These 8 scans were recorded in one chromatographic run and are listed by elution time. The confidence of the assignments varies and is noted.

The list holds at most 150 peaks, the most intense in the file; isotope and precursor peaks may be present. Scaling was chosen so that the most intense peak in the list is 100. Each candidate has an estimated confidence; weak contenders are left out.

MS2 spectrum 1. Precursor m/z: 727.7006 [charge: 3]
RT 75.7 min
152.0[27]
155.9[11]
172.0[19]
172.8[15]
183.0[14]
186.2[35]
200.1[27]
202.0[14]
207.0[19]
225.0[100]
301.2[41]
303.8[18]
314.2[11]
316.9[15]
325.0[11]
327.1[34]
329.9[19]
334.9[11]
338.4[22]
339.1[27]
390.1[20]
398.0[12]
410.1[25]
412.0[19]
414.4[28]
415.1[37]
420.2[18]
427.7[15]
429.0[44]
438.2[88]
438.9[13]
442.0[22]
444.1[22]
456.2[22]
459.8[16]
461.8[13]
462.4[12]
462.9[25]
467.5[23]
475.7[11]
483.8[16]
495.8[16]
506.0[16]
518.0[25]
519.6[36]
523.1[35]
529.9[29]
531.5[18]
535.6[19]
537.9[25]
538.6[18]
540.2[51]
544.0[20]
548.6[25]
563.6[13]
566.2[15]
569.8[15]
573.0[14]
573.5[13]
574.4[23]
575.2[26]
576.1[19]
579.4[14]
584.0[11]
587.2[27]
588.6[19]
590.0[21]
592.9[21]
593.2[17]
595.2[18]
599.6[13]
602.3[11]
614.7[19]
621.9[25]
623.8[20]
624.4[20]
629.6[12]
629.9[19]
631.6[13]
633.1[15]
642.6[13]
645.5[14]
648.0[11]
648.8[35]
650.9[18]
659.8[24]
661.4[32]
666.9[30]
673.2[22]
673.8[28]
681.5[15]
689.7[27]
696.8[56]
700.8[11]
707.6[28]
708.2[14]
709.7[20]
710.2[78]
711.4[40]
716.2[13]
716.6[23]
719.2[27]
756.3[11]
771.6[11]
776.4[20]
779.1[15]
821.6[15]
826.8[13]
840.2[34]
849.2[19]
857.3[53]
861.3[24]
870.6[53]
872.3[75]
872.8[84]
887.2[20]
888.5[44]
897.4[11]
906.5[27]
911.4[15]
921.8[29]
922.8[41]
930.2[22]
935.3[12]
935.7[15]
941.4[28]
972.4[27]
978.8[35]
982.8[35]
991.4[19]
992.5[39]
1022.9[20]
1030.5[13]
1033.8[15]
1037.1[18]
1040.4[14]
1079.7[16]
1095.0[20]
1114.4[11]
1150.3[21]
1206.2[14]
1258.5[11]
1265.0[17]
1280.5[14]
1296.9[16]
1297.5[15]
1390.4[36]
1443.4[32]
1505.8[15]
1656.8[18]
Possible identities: unassigned
Precursor neutral mass: 2180.080 Da

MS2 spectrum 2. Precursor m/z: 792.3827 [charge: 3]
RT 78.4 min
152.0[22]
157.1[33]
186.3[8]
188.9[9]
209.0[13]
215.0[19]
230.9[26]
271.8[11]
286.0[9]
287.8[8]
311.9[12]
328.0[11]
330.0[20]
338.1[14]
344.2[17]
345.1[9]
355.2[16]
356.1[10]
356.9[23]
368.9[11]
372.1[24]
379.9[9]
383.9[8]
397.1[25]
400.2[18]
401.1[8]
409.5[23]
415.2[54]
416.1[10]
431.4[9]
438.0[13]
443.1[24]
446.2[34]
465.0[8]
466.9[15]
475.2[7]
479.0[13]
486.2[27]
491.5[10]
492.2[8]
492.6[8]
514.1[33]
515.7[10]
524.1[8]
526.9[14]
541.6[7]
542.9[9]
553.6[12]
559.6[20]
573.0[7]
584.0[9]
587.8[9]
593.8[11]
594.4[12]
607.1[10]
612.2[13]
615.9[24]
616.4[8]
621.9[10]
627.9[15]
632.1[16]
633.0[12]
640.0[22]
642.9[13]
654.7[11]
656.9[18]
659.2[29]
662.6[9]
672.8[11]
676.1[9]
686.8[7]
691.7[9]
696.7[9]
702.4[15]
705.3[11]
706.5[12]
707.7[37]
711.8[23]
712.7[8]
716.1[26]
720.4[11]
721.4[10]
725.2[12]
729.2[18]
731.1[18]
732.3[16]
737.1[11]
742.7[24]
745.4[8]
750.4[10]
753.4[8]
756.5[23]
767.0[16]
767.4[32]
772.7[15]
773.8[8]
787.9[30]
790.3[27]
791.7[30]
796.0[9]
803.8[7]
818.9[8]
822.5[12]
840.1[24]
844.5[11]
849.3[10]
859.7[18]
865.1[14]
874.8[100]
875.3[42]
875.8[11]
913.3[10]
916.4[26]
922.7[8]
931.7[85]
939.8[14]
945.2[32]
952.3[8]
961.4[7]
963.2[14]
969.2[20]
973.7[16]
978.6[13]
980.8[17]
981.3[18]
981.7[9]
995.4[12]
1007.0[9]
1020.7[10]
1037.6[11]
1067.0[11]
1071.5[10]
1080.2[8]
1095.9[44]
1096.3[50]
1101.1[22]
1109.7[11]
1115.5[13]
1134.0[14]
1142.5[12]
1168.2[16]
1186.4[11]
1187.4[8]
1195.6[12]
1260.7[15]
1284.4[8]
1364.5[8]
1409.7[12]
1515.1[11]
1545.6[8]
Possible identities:
  AIDDVIYGNANQAGEDNRNVAR (prob. 0.98)
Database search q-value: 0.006
Species: Cupriavidus necator
Precursor neutral mass: 2374.126 Da
Identified fragments: y16++ 874.8; y17++ 931.7; b4+ 415.2; y20++ 1096.3; y13++ 707.7; b5+ 514.1; a2+ or y1-H2O+ 157.1; b7+ 790.3; b4-H2O+ 397.1; b21++ 1101.1; y6+ 729.2; y18++ 980.8; y7+ 844.5; b4+ M+1 416.1; y19-H2O+++ 686.8; b9+ 961.4

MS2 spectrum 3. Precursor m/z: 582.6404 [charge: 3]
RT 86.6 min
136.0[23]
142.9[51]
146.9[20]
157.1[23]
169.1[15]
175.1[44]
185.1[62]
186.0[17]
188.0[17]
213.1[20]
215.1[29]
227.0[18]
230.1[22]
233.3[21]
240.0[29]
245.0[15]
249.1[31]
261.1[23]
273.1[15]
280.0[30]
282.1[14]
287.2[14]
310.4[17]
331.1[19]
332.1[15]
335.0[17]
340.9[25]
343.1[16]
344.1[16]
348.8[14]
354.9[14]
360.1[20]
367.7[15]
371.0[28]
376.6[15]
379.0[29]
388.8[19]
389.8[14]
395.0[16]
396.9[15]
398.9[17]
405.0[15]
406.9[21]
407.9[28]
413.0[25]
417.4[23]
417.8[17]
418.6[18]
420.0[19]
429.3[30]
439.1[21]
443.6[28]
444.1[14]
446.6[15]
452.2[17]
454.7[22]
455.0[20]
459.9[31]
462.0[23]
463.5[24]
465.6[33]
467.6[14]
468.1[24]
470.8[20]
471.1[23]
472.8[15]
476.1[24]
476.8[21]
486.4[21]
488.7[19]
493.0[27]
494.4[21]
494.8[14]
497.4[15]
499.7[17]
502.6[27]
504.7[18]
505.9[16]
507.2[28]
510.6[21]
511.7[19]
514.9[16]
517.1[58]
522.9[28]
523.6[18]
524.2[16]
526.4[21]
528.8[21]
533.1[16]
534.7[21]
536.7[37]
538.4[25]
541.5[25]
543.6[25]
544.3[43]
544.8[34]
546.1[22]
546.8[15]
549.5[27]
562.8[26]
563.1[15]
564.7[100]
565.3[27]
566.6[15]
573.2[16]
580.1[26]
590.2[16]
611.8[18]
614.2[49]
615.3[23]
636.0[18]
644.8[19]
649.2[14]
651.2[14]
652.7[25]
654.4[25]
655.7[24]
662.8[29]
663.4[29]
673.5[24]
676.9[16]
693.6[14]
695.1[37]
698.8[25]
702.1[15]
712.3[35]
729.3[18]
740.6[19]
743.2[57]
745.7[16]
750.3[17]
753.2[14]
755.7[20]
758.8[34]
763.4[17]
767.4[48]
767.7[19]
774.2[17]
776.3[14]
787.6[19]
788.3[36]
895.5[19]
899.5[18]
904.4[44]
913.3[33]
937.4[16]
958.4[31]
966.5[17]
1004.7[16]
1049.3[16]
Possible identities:
  FRPFNGGAGVEPVSGVR (prob. 0.95)
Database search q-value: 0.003
Species: Cupriavidus necator
Precursor neutral mass: 1744.899 Da
Identified fragments: y5+ 517.1; y7+ 743.2; y6+ 614.2; y1+ 175.1; b9+ 904.4; y14++ 673.5; y3+ 331.1; y9+ 899.5; b11++ 566.6; b7+ 776.3

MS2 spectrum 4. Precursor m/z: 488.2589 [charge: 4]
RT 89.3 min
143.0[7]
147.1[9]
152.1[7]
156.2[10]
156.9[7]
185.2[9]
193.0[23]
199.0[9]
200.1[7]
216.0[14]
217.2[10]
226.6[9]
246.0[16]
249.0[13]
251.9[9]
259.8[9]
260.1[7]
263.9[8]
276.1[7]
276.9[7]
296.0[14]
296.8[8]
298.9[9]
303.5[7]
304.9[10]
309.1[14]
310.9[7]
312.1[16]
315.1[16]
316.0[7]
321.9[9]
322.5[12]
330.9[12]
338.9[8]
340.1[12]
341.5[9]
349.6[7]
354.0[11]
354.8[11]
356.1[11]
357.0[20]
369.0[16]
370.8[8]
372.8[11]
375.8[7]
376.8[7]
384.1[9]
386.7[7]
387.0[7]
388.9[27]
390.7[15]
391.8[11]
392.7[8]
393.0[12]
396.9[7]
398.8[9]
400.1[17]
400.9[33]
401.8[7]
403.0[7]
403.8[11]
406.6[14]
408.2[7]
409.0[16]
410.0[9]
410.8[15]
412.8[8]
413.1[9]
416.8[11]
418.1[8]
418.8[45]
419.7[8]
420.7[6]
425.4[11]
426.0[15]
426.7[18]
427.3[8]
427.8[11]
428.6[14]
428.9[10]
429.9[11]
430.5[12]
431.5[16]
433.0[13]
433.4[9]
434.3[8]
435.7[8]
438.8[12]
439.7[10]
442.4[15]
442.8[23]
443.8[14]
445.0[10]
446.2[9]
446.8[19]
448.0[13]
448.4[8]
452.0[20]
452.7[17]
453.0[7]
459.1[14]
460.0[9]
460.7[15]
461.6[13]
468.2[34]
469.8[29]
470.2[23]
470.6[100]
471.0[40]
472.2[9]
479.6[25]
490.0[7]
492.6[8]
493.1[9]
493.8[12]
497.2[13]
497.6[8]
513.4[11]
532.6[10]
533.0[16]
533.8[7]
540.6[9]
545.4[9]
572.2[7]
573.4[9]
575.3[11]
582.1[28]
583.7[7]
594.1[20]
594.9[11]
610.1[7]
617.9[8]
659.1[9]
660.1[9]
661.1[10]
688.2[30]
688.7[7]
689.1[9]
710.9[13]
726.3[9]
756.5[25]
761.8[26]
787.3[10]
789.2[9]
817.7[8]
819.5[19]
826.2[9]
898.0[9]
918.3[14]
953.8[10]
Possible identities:
  VAKEFPDVKFEHATGFK (prob. 0.85)
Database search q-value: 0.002
Species: Cupriavidus necator
Precursor neutral mass: 1949.006 Da
Identified fragments: y9++ 533.0; b5+ 575.3; b7+ 787.3; y1+ 147.1; a2+ 143.0

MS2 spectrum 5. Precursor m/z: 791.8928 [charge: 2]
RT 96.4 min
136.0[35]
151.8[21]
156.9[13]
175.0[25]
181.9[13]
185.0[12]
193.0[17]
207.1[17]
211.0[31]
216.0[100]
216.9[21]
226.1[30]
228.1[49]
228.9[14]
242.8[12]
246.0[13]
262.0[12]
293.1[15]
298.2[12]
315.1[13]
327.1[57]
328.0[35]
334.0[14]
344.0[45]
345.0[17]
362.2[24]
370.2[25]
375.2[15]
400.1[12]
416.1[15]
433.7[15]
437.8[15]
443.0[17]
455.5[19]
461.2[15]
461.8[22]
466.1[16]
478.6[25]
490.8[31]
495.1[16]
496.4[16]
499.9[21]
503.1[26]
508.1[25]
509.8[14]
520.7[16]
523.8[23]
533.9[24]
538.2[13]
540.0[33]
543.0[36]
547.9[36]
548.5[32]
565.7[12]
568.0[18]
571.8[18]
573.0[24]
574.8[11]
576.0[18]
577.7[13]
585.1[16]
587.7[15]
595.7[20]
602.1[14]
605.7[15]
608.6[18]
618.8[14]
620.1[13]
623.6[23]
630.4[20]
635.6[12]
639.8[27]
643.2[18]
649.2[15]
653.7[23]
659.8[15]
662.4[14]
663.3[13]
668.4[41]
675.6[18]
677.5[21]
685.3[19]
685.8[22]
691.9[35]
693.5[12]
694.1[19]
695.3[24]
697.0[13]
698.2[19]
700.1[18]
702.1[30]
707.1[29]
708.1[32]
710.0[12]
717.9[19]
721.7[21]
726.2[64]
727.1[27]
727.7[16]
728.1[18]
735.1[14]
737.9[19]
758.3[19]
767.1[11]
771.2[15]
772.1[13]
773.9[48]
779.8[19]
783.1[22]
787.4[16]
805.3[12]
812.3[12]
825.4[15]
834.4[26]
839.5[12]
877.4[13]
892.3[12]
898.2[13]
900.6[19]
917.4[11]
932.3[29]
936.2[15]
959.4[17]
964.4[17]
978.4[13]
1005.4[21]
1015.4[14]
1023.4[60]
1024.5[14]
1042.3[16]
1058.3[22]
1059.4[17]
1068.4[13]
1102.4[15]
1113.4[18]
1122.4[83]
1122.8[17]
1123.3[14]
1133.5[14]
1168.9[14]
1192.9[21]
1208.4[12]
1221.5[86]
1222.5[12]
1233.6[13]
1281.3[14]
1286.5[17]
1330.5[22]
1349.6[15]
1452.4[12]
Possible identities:
  DM(+15.99)TSKFPSIVVQNT (prob. 0.40)
Precursor neutral mass: 1581.771 Da
Identified fragments: b11+ 1221.5; b10+ 1122.4; b6+ 726.2; b9+ 1023.4; b6-H2O+ 708.1; b6+ M+1 727.1; y3+ 362.2; b9-H2O+ 1005.4; a6+ 698.2; b12+ 1349.6; y4+ 461.2; b9+ M+1 1024.5; b7-H2O+ 805.3; b8-H2O+ 892.3; b11+ M+1 1222.5

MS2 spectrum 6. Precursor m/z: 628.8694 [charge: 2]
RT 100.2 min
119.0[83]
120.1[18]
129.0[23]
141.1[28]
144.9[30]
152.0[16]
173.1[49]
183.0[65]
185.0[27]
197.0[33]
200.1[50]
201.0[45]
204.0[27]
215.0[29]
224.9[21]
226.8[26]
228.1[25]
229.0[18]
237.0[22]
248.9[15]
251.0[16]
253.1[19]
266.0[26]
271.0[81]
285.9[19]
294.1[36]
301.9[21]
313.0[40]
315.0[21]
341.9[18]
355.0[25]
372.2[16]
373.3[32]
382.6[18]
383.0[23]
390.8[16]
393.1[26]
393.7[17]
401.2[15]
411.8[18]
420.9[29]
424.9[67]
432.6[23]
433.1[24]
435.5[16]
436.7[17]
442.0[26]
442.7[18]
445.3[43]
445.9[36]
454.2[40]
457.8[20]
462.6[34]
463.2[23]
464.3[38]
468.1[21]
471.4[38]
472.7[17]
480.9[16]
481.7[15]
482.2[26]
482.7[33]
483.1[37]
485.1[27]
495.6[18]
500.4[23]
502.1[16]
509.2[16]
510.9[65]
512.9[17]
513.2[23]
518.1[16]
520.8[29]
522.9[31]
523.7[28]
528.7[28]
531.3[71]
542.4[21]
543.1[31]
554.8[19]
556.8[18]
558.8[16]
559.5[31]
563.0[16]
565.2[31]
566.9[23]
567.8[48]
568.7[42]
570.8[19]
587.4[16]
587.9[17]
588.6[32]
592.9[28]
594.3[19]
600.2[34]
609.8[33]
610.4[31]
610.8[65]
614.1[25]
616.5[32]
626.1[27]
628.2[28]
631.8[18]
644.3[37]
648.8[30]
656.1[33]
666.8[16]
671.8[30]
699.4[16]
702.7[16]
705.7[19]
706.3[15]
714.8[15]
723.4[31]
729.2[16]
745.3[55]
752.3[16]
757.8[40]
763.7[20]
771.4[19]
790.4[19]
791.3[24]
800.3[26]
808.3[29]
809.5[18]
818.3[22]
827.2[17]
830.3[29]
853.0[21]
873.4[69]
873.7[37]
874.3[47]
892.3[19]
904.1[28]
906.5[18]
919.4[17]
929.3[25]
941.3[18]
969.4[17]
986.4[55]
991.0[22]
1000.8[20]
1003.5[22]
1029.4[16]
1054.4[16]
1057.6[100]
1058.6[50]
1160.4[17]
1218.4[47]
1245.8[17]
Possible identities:
  AQALQTLGSVLR (prob. 0.95)
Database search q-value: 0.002
Species: Cupriavidus necator
Precursor neutral mass: 1255.724 Da
Identified fragments: y10+ 1057.6; b3+ 271.0; y5+ 531.3; y8+ 873.4; b2-NH3+ 183.0; y7+ 745.3; y9+ 986.4; y10+ M+1 1058.6; b2+ 200.1; y6+ 644.3; y7++ 373.3; b3-H2O+ 253.1; b10+ 969.4

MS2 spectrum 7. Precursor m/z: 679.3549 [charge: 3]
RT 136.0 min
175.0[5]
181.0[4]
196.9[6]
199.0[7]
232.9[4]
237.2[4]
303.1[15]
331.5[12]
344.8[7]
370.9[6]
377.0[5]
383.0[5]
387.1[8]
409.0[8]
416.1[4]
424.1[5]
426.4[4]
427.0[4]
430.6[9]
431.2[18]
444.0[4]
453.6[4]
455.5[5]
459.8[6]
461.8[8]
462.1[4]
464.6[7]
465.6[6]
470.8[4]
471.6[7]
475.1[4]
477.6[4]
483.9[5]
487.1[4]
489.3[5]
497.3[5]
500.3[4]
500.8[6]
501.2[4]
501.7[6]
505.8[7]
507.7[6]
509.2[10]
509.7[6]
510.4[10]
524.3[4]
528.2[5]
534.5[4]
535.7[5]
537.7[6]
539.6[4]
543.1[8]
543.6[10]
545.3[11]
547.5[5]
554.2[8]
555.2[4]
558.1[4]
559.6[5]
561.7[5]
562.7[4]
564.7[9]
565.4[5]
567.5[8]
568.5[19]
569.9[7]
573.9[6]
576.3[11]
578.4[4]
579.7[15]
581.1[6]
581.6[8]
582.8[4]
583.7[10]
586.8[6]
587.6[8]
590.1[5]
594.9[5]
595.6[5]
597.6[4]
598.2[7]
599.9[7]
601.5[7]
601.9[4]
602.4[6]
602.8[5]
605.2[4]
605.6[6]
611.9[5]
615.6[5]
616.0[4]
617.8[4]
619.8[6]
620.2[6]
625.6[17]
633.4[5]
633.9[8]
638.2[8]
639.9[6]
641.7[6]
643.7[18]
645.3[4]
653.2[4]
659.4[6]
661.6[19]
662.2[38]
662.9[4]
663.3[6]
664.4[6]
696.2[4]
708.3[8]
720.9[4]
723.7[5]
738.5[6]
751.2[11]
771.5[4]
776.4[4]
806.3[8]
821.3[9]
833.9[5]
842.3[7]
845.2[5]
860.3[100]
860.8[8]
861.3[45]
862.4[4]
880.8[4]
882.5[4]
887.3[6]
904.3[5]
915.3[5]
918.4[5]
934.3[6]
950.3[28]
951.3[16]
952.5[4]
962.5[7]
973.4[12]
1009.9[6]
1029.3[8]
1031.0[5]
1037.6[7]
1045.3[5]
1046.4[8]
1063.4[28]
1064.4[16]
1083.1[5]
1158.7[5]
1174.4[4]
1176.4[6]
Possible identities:
  ELKFGPDYIIPTPFDQR (prob. 0.85)
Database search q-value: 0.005
Species: Cupriavidus necator
Precursor neutral mass: 2035.043 Da
Identified fragments: y7+ 860.3; y5+ 662.2; b8+ 950.3; b9+ 1063.4; y10++ 625.6; b9+ M+1 1064.4; b8+ M+1 951.3; b10-H2O++ 579.7; y2+ 303.1; y8+ 973.4; y5++ 331.5; y9++ 543.6; y7++ 430.6; b10+ 1176.4; y1+ 175.0

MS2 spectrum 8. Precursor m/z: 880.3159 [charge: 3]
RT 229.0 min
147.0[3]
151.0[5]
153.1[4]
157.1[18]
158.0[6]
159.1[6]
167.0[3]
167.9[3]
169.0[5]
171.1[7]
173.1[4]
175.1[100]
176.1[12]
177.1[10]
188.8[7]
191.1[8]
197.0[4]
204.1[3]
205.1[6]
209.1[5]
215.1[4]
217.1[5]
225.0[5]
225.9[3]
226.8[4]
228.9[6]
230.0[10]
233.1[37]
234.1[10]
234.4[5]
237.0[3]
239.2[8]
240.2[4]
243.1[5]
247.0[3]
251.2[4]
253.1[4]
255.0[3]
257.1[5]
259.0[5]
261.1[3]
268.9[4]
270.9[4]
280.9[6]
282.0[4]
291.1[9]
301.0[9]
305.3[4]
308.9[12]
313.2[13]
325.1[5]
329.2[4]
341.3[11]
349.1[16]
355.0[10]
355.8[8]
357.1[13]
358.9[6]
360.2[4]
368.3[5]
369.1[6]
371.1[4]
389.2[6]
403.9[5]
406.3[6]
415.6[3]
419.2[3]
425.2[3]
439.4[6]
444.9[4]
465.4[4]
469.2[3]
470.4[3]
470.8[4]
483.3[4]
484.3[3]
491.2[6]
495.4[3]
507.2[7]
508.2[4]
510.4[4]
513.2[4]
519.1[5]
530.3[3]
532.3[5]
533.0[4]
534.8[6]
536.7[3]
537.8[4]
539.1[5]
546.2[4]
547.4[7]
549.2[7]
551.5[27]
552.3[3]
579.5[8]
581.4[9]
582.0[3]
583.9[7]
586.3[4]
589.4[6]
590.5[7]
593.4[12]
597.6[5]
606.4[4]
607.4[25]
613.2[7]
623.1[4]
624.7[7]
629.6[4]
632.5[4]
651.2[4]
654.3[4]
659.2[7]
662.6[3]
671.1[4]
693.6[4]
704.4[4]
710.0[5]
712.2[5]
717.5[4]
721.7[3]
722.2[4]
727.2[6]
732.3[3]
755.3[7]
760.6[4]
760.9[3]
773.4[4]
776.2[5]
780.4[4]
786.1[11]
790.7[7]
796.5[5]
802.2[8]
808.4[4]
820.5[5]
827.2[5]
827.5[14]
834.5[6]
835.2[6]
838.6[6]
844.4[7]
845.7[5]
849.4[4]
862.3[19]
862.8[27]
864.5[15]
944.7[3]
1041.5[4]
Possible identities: none found
Precursor neutral mass: 2637.926 Da

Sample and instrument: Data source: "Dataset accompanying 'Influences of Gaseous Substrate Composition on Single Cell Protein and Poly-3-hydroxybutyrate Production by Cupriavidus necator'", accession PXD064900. Organism: Cupriavidus necator H16. Cell lysis and trypsin digestion by pressure cycling; nanoLC 240 min on Ultimate 3000 with Orbitrap Fusion Lumos, data-dependent OT-IT acquisition; label-free quantification in Proteome Discoverer. Sample details: strain: H16 (ATCC 17699); material: cell pellet; medium: defined minimal medium DSM 55 modified. The protease here was trypsin. The data come from Orbitrap Fusion Lumos. Low-resolution MS/MS; allow 0.5 m/z on fragment masses.